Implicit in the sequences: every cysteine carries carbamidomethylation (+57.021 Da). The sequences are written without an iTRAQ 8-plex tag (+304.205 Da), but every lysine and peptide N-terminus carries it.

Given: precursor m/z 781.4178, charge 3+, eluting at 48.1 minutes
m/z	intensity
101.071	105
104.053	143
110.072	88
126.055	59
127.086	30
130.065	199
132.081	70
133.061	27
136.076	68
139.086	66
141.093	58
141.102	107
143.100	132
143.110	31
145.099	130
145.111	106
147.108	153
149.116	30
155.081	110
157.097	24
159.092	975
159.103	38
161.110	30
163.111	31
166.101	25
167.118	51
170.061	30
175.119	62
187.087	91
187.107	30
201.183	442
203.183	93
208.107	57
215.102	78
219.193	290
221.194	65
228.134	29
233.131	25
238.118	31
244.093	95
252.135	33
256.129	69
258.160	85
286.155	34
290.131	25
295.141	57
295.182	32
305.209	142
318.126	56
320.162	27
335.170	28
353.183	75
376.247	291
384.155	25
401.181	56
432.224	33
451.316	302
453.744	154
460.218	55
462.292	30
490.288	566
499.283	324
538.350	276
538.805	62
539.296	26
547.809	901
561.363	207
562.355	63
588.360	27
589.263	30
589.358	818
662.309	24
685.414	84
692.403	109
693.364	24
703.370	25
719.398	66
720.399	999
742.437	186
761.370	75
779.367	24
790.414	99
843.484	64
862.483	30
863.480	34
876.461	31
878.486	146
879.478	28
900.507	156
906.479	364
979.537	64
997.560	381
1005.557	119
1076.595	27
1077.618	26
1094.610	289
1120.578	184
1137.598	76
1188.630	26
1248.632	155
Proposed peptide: ANVMWVDQPPGTGFSK
Reliability: confident
Formula: C92[13C]14H164N26[15N]2O29S
Calculated mass: 2341.2350 Da
Explained intensity: 70%
Backbone bonds with an ion: 14 of 15
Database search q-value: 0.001
Fragment annotation: b4 at 720.399 | imm. W at 159.092 | y8++ at 547.809 | b3 at 589.358 | b2 at 490.288 | y7 at 997.560 | b5 at 906.479 | y7++ at 499.283 | y1 at 451.316 | b1 at 376.247 | y8 at 1094.610 | y2 at 538.350 | a3 at 561.363 | y4 at 742.437 | b7 at 1120.578 | y6 at 900.507 | b8 at 1248.632 | a5 at 878.486 | imm. M at 104.053 | tag ion at 305.209 | int PG at 155.081 | a4 at 692.403 | imm. Q at 101.071 | int DQ at 244.093 | int WV-CO at 258.160 | y3 at 685.414 | int VD at 215.102 | int PPGT at 353.183 | int PGT at 256.129 | y5 at 843.484 | y8-H2O++ at 538.805 | int WVD at 401.181 | int MW at 318.126 | int PGTGF at 460.218 | int WV at 286.155 | int PPG at 252.135 | int PGT-H2O at 238.118 | int VD-CO at 187.107 | a2 at 462.292 | int PG-CO at 127.086 | y8-H2O at 1076.595 | y8-NH3++ at 539.296 | int MW-CO at 290.131 | b4-NH3 at 703.370

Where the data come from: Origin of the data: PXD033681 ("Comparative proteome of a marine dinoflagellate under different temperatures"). The biological material was derived from Prorocentrum donghaiense. Experimental condition: material: cells; medium: K medium in filtered seawater (30 psu); itraq mix: 19, 22, 25 and 28 °C, two biological replicates each. The protein sample was treated with trypsin for digestion. Instrument = Q Exactive; fragmentation = HCD.